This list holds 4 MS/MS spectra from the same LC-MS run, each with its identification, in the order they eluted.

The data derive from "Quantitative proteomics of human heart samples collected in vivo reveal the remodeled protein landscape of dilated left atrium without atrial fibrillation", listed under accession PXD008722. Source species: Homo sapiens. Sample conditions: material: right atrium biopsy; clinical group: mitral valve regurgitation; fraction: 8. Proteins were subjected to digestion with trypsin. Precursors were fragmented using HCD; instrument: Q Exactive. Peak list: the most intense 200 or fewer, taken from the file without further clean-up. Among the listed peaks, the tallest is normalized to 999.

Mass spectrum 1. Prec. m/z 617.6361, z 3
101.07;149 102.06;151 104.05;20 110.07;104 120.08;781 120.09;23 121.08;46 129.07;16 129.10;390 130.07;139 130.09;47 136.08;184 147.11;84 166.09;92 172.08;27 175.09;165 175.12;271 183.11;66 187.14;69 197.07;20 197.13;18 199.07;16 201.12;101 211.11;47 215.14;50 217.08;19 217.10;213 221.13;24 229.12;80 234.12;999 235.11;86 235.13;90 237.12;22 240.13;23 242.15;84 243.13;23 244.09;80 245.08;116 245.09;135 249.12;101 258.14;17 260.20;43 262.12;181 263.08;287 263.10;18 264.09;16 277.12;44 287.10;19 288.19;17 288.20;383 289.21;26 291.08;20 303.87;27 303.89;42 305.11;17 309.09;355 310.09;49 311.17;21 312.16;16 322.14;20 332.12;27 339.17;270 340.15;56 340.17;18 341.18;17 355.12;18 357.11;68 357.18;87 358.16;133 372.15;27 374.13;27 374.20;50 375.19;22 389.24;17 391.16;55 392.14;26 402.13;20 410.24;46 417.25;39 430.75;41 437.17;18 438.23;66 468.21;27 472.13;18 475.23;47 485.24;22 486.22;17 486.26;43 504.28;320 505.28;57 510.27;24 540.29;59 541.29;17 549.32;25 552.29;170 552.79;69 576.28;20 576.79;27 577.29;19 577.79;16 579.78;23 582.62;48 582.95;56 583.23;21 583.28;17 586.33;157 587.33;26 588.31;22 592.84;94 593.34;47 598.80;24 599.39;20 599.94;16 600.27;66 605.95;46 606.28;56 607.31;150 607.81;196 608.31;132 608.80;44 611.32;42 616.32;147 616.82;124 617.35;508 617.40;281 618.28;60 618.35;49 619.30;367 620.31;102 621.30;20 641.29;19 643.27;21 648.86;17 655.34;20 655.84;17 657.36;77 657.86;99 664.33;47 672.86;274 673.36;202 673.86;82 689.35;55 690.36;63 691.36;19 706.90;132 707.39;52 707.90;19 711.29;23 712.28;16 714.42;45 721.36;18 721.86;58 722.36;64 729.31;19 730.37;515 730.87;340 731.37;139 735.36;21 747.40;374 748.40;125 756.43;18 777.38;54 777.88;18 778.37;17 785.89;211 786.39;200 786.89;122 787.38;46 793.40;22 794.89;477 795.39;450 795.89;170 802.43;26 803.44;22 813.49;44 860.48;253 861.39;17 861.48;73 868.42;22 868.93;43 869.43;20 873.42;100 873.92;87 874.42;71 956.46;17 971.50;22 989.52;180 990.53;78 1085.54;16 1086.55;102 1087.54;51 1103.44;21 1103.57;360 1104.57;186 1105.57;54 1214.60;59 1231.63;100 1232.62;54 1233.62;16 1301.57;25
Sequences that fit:
1. NFEDLQNEIKDSEIR selected as M+1: near certain
Taxon: Homo sapiens
Order not fixed by the main ion series: none
Labelled peaks:
  175.12 y_1
  288.20 y_2
  417.25 y_3
  504.28 y_4
  619.30 y_5
  747.40 y_6
  374.20 y_6 2+
  860.48 y_7
  430.75 y_7 2+
  989.52 y_8
  1103.57 y_9
  552.29 y_9 2+
  1231.63 y_10
  672.86 y_11 2+
  730.37 y_12 2+
  794.89 y_13 2+
  868.42 y_14 2+
  262.12 b_2
  391.16 b_3
  971.50 y_8-H2O
  1086.55 y_9-NH3
  1214.60 y_10-NH3
  607.31 y_10-H2O 2+
  607.81 y_10-NH3 2+
  721.36 y_12-H2O 2+
  721.86 y_12-NH3 2+
  785.89 y_13-H2O 2+
  245.09 b_2-NH3
  374.13 b_3-NH3
  729.31 b_6-H2O
  234.12 a_2
  199.07 SE-H2O internal
  201.12 DL-CO internal
  215.14 EI-CO internal
  217.08 SE internal
  229.12 DL internal
  242.15 LQ internal
  243.13 EI internal
  244.09 NE internal
  245.08 ED internal
  249.12 FE-CO internal
  277.12 FE internal
  340.15 EDL-H2O internal
  357.18 DLQ internal
  358.16 EDL internal
  372.15 QNE internal
  392.14 FED internal
  485.24 LQNE internal
  486.22 EDLQ internal
  101.07 imm Q
  102.06 imm E
  120.08 imm F
  121.08 imm F 13C
  235.13 a_2 13C
  289.21 y_2 13C
  505.28 y_4 13C
  552.79 y_9 2+ 13C
  608.31 y_10-NH3 2+ 13C
  608.80 y_10-NH3 2+ 13C2
  620.31 y_5 13C
  673.36 y_11 2+ 13C
  673.86 y_11 2+ 13C2
  722.36 y_12-NH3 2+ 13C
  730.87 y_12 2+ 13C
  731.37 y_12 2+ 13C2
  748.40 y_6 13C
  786.39 y_13-H2O 2+ 13C
  786.89 y_13-H2O 2+ 13C2
  787.38 y_13-H2O 2+ 13C3
  795.39 y_13 2+ 13C
  795.89 y_13 2+ 13C2
  861.48 y_7 13C
  868.93 y_14 2+ 13C
  869.43 y_14 2+ 13C2
  990.53 y_8 13C
  1104.57 y_9 13C
  1105.57 y_9 13C2
  1232.62 y_10 13C
  1233.62 y_10 13C2

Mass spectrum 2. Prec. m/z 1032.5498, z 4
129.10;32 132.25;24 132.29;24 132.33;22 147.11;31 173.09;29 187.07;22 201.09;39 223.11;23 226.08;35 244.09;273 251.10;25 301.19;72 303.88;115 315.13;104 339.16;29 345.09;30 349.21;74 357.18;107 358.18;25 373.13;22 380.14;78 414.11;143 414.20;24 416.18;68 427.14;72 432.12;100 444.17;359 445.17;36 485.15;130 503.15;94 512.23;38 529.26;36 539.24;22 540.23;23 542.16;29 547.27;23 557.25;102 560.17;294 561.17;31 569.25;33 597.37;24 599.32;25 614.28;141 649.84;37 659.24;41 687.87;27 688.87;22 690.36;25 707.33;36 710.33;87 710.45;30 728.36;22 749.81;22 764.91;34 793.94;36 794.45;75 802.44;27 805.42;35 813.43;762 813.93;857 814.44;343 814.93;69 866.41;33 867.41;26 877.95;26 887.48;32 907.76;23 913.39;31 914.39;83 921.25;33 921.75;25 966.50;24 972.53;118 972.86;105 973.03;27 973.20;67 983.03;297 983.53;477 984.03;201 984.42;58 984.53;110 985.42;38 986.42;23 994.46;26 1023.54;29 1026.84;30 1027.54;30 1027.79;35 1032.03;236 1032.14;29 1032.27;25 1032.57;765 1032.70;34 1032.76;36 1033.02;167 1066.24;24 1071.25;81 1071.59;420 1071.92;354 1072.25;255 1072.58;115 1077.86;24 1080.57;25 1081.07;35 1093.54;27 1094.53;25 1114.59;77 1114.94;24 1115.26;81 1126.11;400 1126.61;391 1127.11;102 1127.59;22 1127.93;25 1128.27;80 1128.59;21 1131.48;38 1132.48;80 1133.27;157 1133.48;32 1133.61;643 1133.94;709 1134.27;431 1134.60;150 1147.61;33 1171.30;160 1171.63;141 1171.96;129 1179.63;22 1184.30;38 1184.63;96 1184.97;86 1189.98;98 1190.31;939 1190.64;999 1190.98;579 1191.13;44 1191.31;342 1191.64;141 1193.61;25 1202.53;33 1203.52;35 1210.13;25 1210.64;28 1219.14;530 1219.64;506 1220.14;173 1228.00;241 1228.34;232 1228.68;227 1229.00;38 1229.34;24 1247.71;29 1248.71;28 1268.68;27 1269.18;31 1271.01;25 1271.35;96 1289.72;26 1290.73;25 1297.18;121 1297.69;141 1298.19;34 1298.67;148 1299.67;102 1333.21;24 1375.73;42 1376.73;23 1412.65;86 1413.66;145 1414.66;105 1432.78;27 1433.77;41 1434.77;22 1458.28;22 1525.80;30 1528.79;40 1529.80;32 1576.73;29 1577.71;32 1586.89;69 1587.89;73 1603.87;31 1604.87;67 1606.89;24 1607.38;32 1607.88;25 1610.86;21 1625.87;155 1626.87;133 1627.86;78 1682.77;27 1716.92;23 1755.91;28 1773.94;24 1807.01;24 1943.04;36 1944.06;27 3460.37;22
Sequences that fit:
1. AENEIGIGEPSLPSRPVVAKDPIEPPGPPTNFRVVDTTK selected as M+3: very likely
Taxon: Homo sapiens
Order not fixed by the main ion series: A1-E2, G8-E9, P10-D21, P22-I23, P26-G27, P28-D36
Labelled peaks:
  147.11 y_1
  349.21 y_3
  687.87 y_12 2+
  1528.79 y_14
  764.91 y_14 2+
  1625.87 y_15
  813.43 y_15 2+
  877.95 y_16 2+
  983.03 y_18 2+
  1071.25 y_30 3+
  1133.27 y_32 3+
  1189.98 y_34 3+
  201.09 b_2
  315.13 b_3
  444.17 b_4
  557.25 b_5
  614.28 b_6
  1080.57 b_21 2+
  1298.67 b_25 2+
  1375.73 b_27 2+
  129.10 y_1-H2O
  427.14 b_4-NH3
  539.24 b_5-H2O
  540.23 b_5-NH3
  710.33 b_7-NH3
  173.09 a_2
  416.18 a_4
  529.26 a_5
  1027.54 prec-NH3 4+
  339.16 NEI-H2O internal
  357.18 NEI internal
  373.13 ENE internal
  414.20 NEIG internal
  358.18 NEI internal 13C
  445.17 b_4 13C
  813.93 y_15 2+ 13C
  814.44 y_15 2+ 13C2
  814.93 y_15 2+ 13C3
  983.53 y_18 2+ 13C
  984.03 y_18 2+ 13C2
  984.53 y_18 2+ 13C3
  1027.79 prec-NH3 4+ 13C
  1071.59 y_30 3+ 13C
  1071.92 y_30 3+ 13C2
  1072.25 y_30 3+ 13C3
  1081.07 b_21 2+ 13C
  1133.61 y_32 3+ 13C
  1133.94 y_32 3+ 13C2
  1134.27 y_32 3+ 13C3
  1190.31 y_34 3+ 13C
  1190.64 y_34 3+ 13C2
  1190.98 y_34 3+ 13C3
  1529.80 y_14 13C
  1626.87 y_15 13C
  1627.86 y_15 13C2

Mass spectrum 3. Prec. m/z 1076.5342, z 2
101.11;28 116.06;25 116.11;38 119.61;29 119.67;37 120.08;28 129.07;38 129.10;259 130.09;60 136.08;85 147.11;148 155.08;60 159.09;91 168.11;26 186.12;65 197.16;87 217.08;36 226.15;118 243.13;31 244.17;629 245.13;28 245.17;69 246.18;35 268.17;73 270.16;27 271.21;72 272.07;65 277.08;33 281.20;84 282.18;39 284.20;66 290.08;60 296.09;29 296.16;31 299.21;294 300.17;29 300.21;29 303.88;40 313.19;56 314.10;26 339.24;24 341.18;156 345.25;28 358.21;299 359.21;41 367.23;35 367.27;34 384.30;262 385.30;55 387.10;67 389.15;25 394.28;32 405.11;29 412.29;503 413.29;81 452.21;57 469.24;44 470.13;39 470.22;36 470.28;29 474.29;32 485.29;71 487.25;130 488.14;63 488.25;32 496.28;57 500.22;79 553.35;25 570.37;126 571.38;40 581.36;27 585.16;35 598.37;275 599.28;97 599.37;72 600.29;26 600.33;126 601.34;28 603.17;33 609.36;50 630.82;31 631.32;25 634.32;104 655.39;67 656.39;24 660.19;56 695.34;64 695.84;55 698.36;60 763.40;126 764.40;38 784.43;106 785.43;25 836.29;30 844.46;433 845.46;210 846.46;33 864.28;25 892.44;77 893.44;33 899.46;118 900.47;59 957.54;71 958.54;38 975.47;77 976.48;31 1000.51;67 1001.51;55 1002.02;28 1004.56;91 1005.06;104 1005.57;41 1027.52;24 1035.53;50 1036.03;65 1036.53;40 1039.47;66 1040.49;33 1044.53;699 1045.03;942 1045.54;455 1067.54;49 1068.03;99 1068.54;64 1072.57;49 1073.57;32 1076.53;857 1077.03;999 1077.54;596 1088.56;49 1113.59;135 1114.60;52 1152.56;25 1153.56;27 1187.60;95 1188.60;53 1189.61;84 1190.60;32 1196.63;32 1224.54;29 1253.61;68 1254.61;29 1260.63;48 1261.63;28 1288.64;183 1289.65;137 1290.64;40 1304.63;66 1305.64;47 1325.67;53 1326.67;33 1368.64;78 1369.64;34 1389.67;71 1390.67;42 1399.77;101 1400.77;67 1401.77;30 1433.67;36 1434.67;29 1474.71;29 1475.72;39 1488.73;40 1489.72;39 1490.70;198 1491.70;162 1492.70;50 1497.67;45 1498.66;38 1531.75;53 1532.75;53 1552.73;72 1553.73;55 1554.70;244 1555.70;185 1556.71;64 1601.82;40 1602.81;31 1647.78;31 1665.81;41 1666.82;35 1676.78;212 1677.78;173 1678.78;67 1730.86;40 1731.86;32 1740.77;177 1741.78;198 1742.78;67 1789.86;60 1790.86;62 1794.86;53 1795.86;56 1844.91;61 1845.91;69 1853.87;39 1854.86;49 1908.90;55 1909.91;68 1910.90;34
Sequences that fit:
1. KGIIWGEDTLM[Oxidation]EYLENPK: near certain
Precursor mass error: -0.9 ppm
Taxon: Homo sapiens
Order not fixed by the main ion series: K1-G2
Labelled peaks:
  147.11 y_1
  244.17 y_2
  358.21 y_3
  487.25 y_4
  600.33 y_5
  763.40 y_6
  892.44 y_7
  1039.47 y_8
  1152.56 y_9
  1253.61 y_10
  1368.64 y_11
  1497.67 y_12
  1554.70 y_13
  1740.77 y_14
  1853.87 y_15
  186.12 b_2
  299.21 b_3
  412.29 b_4
  598.37 b_5
  655.39 b_6
  784.43 b_7
  899.46 b_8
  1000.51 b_9
  1113.59 b_10
  1260.63 b_11
  630.82 b_11 2+
  1389.67 b_12
  695.34 b_12 2+
  1552.73 b_13
  1665.81 b_14
  1794.86 b_15
  1908.90 b_16
  129.10 y_1-H2O
  130.09 y_1-NH3
  226.15 y_2-H2O
  341.18 y_3-NH3
  469.24 y_4-H2O
  470.22 y_4-NH3
  975.47 y_8-CH4SO
  1088.56 y_9-CH4SO
  1189.61 y_10-CH4SO
  1304.63 y_11-CH4SO
  1433.67 y_12-CH4SO
  1490.70 y_13-CH4SO
  1676.78 y_14-CH4SO
  1789.86 y_15-CH4SO
  168.11 b_2-H2O
  281.20 b_3-H2O
  282.18 b_3-NH3
  394.28 b_4-H2O
  1196.63 b_11-CH4SO
  1325.67 b_12-CH4SO
  1488.73 b_13-CH4SO
  1601.82 b_14-CH4SO
  1730.86 b_15-CH4SO
  1844.91 b_16-CH4SO
  101.11 a_1
  271.21 a_3
  384.30 a_4
  570.37 a_5
  1044.53 prec-CH4SO 2+
  1067.54 prec-H2O 2+
  1068.03 prec-NH3 2+
  1076.53 prec 2+
  217.08 DT internal
  243.13 LE internal
  277.08 M[Oxidation]E internal
  284.20 GII internal
  300.17 IW internal
  470.28 GIIW internal
  136.08 imm Y
  159.09 imm W
  245.17 y_2 13C
  300.21 b_3 13C
  359.21 y_3 13C
  385.30 a_4 13C
  413.29 b_4 13C
  488.25 y_4 13C
  571.38 a_5 13C
  599.37 b_5 13C
  601.34 y_5 13C
  631.32 b_11 2+ 13C
  656.39 b_6 13C
  695.84 b_12 2+ 13C
  764.40 y_6 13C
  785.43 b_7 13C
  893.44 y_7 13C
  900.47 b_8 13C
  976.48 y_8-CH4SO 13C
  1001.51 b_9 13C
  1040.49 y_8 13C
  1045.03 prec-CH4SO 2+ 13C
  1045.54 prec-CH4SO 2+ 13C2
  1077.03 prec 2+ 13C
  1077.54 prec 2+ 13C2
  1114.60 b_10 13C
  1153.56 y_9 13C
  1190.60 y_10-CH4SO 13C
  1254.61 y_10 13C
  1261.63 b_11 13C
  1305.64 y_11-CH4SO 13C
  1326.67 b_12-CH4SO 13C
  1369.64 y_11 13C
  1390.67 b_12 13C
  1434.67 y_12-CH4SO 13C
  1489.72 b_13-CH4SO 13C
  1491.70 y_13-CH4SO 13C
  1492.70 y_13-CH4SO 13C2
  1553.73 b_13 13C
  1555.70 y_13 13C
  1556.71 y_13 13C2
  1602.81 b_14-CH4SO 13C
  1666.82 b_14 13C
  1677.78 y_14-CH4SO 13C
  1678.78 y_14-CH4SO 13C2
  1731.86 b_15-CH4SO 13C
  1741.78 y_14 13C
  1742.78 y_14 13C2
  1790.86 y_15-CH4SO 13C
  1795.86 b_15 13C
  1845.91 b_16-CH4SO 13C
  1854.86 y_15 13C
  1909.91 b_16 13C
  1910.90 b_16 13C2

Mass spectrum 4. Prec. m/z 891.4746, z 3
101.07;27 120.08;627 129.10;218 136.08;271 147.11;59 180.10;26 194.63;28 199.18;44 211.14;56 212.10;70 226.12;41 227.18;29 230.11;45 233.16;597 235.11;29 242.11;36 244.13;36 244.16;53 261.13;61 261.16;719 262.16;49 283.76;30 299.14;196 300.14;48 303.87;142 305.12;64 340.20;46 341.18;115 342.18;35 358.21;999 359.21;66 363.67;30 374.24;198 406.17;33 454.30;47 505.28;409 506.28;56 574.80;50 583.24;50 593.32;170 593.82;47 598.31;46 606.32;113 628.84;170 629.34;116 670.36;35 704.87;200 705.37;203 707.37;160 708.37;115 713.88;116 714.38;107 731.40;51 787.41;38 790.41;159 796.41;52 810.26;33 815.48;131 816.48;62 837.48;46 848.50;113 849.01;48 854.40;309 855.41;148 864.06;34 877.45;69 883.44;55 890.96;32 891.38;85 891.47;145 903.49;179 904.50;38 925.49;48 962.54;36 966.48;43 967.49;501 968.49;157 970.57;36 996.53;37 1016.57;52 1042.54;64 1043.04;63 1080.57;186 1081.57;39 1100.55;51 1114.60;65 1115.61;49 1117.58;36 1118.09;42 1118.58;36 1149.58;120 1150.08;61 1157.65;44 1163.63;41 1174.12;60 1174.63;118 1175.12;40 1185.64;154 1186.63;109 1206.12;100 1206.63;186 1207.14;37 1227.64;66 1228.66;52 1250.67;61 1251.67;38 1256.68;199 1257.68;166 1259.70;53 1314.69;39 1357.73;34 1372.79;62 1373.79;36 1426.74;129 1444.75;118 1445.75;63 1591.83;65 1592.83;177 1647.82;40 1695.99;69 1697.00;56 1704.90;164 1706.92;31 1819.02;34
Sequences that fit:
1. LFIVDARPAMAATSFILM[Oxidation]TTFPNK selected as M+1: near certain
Taxon: Homo sapiens
Order not fixed by the main ion series: L1-F2, V4-D5, A6-R7, P8-M10
Labelled peaks:
  147.11 y_1
  358.21 y_3
  505.28 y_4
  606.32 y_5
  707.37 y_6
  854.40 y_7
  967.49 y_8
  1080.57 y_9
  1227.64 y_10
  1042.54 y_19 2+
  1149.58 y_21 2+
  261.16 b_2
  374.24 b_3
  815.48 b_7
  1114.60 b_10
  1185.64 b_11
  593.32 b_11 2+
  1256.68 b_12
  628.84 b_12 2+
  1357.73 b_13
  1444.75 b_14
  1591.83 b_15
  1704.90 b_16
  1206.12 b_22 2+
  129.10 y_1-H2O
  244.13 y_2-NH3
  340.20 y_3-H2O
  341.18 y_3-NH3
  790.41 y_7-CH4SO
  903.49 y_8-CH4SO
  1016.57 y_9-CH4SO
  1250.67 y_11-CH4SO
  1117.58 y_21-CH4SO 2+
  670.36 b_13-H2O 2+
  1426.74 b_14-H2O
  713.88 b_14-H2O 2+
  787.41 b_15-H2O 2+
  233.16 a_2
  1157.65 a_11
  199.18 IL-CO internal
  212.10 PN internal
  227.18 IL internal
  235.11 SF internal
  261.13 LM[Oxidation] internal
  120.08 imm F
  262.16 b_2 13C
  342.18 y_3-NH3 13C
  359.21 y_3 13C
  506.28 y_4 13C
  593.82 b_11 2+ 13C
  629.34 b_12 2+ 13C
  708.37 y_6 13C
  714.38 b_14-H2O 2+ 13C
  816.48 b_7 13C
  855.41 y_7 13C
  904.50 y_8-CH4SO 13C
  968.49 y_8 13C
  1043.04 y_19 2+ 13C
  1081.57 y_9 13C
  1115.61 b_10 13C
  1118.09 y_21-CH4SO 2+ 13C
  1118.58 y_21-CH4SO 2+ 13C2
  1150.08 y_21 2+ 13C
  1186.63 b_11 13C
  1206.63 b_22 2+ 13C
  1251.67 y_11-CH4SO 13C
  1257.68 b_12 13C
  1445.75 b_14 13C
  1592.83 b_15 13C